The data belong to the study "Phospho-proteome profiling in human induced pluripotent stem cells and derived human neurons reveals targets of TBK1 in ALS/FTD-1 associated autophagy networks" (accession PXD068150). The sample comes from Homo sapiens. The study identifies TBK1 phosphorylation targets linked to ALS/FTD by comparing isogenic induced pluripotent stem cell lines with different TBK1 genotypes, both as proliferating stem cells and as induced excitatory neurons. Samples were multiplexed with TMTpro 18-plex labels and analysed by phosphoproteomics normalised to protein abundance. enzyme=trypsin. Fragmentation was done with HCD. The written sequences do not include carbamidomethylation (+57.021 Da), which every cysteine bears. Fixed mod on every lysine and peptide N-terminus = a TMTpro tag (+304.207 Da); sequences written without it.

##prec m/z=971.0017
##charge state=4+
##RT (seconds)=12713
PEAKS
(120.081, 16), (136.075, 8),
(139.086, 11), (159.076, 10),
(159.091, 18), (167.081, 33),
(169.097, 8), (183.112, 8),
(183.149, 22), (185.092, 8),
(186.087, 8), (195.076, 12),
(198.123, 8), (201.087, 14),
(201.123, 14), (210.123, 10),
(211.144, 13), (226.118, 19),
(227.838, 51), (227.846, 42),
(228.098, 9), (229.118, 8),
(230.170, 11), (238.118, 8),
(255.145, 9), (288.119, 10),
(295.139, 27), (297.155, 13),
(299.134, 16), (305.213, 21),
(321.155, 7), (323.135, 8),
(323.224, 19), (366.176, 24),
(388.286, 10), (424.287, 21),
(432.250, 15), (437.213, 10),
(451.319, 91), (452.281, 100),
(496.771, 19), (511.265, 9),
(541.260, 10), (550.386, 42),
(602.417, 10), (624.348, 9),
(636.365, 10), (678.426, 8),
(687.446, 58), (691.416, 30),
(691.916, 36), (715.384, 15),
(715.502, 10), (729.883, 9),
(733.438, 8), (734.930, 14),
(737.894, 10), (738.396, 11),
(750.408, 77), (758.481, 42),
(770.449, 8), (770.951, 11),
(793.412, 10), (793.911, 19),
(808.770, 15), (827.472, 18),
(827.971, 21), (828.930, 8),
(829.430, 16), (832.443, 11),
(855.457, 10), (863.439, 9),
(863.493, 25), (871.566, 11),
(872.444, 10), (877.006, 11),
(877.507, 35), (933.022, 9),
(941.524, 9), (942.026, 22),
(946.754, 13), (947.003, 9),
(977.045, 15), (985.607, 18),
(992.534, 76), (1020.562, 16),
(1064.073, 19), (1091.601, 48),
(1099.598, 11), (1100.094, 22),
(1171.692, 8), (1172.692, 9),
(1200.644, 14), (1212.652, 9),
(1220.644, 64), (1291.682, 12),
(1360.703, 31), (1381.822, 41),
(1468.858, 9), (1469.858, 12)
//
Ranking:
1) FPSNLEVEAS(ph)PQASSAEVNASPLWNLAHVK - very high
Modifications: phosphorylation on S10 | Calculated monoisotopic mass: 3879.9694 Da | Error: +2.1 ppm | Intensity explained: 68% | Bonds covered: 25 of 29 | Protein's organism: Homo sapiens
Peak identities:
y1 451.319
y2 550.386
y3 687.446
y4 758.481
y5 871.566
y6 985.607
y7 1171.692
y9 1381.822
y9^2 691.416
y10 1468.858
y10^2 734.930
y11^2 770.449
y12^2 827.472
y13^2 877.006
y14^2 941.524
y15^2 977.045
y16^2 1020.562
y17^2 1064.073
y18^2 1099.598
b1 452.281
b3 636.365
b4 750.408
b5 863.493
b6 992.534
b7 1091.601
b8 1220.644
b9 1291.682
b10-H3PO4 1360.703
a1 424.287
internal AS 159.076
internal PS-H2O 167.081
internal PL-CO 183.149
internal PS 185.092
internal NA 186.087
internal PQ-CO 198.123
internal EA 201.087
internal EV-CO 201.123
internal PL 211.144
internal PQ 226.118
internal EV 229.118
internal SAE 288.119
internal PQA 297.155
internal PSN 299.134
internal PLWN 511.265
internal PSNLE 541.260
internal PLWNL 624.348
imm. F 120.081
imm. W 159.091
whole tag 305.213
y9^2 isotope 691.916
y11^2 isotope 770.951
y12^2 isotope 827.971
y18^2 isotope 1100.094
y7 isotope 1172.692
y10 isotope 1469.858